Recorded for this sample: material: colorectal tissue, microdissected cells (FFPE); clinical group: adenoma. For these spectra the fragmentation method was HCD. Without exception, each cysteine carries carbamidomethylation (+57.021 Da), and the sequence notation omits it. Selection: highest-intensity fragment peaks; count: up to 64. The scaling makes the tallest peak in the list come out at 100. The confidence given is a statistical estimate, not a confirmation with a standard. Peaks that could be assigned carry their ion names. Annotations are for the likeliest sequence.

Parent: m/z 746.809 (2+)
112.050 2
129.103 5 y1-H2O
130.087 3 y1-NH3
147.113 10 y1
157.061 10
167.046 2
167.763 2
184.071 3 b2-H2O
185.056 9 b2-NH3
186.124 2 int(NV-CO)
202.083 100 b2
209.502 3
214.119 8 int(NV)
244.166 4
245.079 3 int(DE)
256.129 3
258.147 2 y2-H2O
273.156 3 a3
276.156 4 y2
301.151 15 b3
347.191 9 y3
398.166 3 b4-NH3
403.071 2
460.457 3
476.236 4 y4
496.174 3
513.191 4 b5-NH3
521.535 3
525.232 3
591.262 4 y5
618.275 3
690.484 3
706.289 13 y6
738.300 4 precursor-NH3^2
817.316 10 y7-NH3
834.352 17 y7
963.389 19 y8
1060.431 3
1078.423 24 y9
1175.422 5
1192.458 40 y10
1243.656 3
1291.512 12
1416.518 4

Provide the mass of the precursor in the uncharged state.
1491.603 Da, calculated as (m/z − 1.00728) × 2.

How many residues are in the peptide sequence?
13 amino acid residues.

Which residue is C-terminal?
Lysine, K.

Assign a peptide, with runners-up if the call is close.
#1 SNVNDEQDDEAEK | near certain

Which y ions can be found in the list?
y1, y2, y3, y4, y5, y6, y7, y8, y9 and y10.